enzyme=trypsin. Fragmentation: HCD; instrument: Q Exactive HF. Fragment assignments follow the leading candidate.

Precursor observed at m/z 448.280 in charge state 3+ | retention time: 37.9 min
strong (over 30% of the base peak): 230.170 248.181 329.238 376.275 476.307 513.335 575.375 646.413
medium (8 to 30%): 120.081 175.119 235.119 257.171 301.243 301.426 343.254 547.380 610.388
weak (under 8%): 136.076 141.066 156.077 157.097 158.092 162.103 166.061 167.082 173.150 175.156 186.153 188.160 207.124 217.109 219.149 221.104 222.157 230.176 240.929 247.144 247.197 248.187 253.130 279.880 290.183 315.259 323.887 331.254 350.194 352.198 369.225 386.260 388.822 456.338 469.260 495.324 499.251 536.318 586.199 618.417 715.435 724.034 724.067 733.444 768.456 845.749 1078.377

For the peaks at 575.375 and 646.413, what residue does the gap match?
Measured gap 71.038 versus residue mass 71.037: a match to alanine (A).

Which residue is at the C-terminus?
Lysine, K.

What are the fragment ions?
y1 +K[+229.1629] 376.275 | y2 +H 513.335 | y2^2 257.171 | y3 +P 610.388 | y5 +AS 768.456 | b1 +[+229.1629]-V 329.238 | b2 +F 476.307 | b3 +V 575.375 | b4 +A 646.413 | b5 +S 733.444 | y2-H2O 495.324 | b5-H2O 715.435 | a1 301.243 | a3 547.380 | a4 618.417 | int. PH-CO 207.124 | int. FV-CO 219.149 | int. PH 235.119 | int. FV 247.144 | immonium F 120.081 | whole tag 230.170

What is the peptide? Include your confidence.
[+229.1629]-VFVASPHK[+229.1629] [firm]

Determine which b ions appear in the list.
b1, b2, b3, b4 and b5.

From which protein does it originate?
Calcium-binding protein 39-like (Cab39l, Q9DB16), residues 279 to 286.

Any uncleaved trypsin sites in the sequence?
No missed sites.

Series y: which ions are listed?
y1, y2, y3 and y5.